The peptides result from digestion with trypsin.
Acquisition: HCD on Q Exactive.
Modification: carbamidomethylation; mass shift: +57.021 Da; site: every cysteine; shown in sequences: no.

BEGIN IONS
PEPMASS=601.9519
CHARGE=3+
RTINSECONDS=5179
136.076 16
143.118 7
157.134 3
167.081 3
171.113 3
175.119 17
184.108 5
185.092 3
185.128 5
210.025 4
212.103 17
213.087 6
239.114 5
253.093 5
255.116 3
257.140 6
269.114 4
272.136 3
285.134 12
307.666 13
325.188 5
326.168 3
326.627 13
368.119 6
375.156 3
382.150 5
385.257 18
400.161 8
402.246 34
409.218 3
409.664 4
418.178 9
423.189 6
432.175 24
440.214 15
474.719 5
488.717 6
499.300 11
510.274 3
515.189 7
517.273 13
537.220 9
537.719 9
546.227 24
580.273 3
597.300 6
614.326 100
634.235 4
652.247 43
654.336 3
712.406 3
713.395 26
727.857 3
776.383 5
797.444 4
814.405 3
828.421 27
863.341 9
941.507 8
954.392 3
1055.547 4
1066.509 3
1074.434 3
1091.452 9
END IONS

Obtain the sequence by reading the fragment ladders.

The precursor sits at m/z 601.9519 with charge 3+, so the neutral mass is 1802.834 Da.

For the y series, read from the C-terminus and start from water plus a proton (19.018):
y1 175.119: +156.101 = R
y3 402.246: +227.127 = tentatively A + R, or L/I + N, or Q + V, order unknown
y4 517.273: +115.027 = D
y5 614.326: +97.053 = P
y6 713.395: +99.069 = V
y7 828.421: +115.026 = D
y8 941.507: +113.086 = L/I
y9 1055.547: +114.040 = N
Beyond the last y ion, up to the whole peptide (MH+): 748.29 = an unread stretch

Starting from a proton (1.007), the b series reads from the N-terminus:
b2 285.134: +284.127 = tentatively F + H, order unknown
b3 400.161: +115.027 = D
b4 537.220: +137.059 = H
b5 652.247: +115.027 = D
b7 863.341: +211.094 = tentatively N + P, order unknown
b9 1091.452: +228.111 = tentatively D + L/I, or E + V, or M + P, order unknown

b 652.247 plus y 1055.547 differs from the neutral mass plus two protons by 97.05 = P

Combined: {284.127}DHDPNLDVPD{227.127}R. These steps give only the mass of each gap. Any L could be I.

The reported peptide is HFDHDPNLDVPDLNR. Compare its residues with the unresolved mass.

- HF: calculated 284.127, observed 284.127
- LN: calculated 227.127, observed 227.127
Whole peptide: calculated 1802.834 Da, measured 1802.834.

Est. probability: 0.99
Annotated peaks:
y1: 175.119
y3: 402.246
y4: 517.273
y5: 614.326
y5^2: 307.666
y6: 713.395
y7: 828.421
y8: 941.507
y9: 1055.547
b2: 285.134
b3: 400.161
b4: 537.220
b4^2: 269.114
b5: 652.247
b5^2: 326.627
b6^2: 375.156
b7: 863.341
b7^2: 432.175
b8^2: 488.717
b9: 1091.452
b9^2: 546.227
y2-NH3: 272.136
y5-NH3: 597.300
b3-H2O: 382.150
b5-H2O: 634.235
b9-NH3: 1074.434
b9-NH3^2: 537.719
a2: 257.140
int. PN-CO: 184.108
int. DP-CO: 185.092
int. PN: 212.103
int. DP: 213.087
int. DH: 253.093
int. PNL: 325.188
int. DHD: 368.119
int. DPNL: 440.214
int. FDHD: 515.189
Probable second peptide in the scan: AVTHHPVVQRPVRDPPQTLYNVNPIR (5+), giving b2 171.113, y3 385.257, b4 409.218, y4 499.300, y6 712.406